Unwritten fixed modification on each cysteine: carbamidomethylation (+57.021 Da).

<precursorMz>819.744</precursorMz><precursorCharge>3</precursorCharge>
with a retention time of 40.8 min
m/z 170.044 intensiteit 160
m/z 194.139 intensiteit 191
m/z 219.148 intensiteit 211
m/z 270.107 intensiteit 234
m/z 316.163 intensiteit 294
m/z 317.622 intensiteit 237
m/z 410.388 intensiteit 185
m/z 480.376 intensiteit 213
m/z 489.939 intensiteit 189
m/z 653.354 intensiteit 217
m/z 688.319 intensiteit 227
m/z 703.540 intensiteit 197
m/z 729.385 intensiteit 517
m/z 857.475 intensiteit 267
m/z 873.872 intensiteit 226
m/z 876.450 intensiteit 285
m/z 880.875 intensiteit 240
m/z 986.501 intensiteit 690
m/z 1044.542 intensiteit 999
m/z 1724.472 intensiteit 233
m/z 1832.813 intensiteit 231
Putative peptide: FVDATRAPGAPGDSAPAFPGELGTR
How sure: low
Competing matches: none found
Annotated peaks:
m/z 170.044 intensiteit 160 = ?
m/z 194.139 intensiteit 191 = ?
m/z 219.148 intensiteit 211 = a2
m/z 270.107 intensiteit 234 = internal-PGD
m/z 316.163 intensiteit 294 = y3-17
m/z 317.622 intensiteit 237 = ?
m/z 410.388 intensiteit 185 = ?
m/z 480.376 intensiteit 213 = ?
m/z 489.939 intensiteit 189 = ?
m/z 653.354 intensiteit 217 = ?
m/z 688.319 intensiteit 227 = ?
m/z 703.540 intensiteit 197 = ?
m/z 729.385 intensiteit 517 = y7
m/z 857.475 intensiteit 267 = ?
m/z 873.872 intensiteit 226 = ?
m/z 876.450 intensiteit 285 = y8
m/z 880.875 intensiteit 240 = ?
m/z 986.501 intensiteit 690 = b10
m/z 1044.542 intensiteit 999 = y10
m/z 1724.472 intensiteit 233 = ?
m/z 1832.813 intensiteit 231 = ?

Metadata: Organism of origin: Mycolicibacterium smegmatis. The enzyme used for digestion was trypsin. Fragmentation by HCD; spectra measured on Orbitrap Fusion Lumos.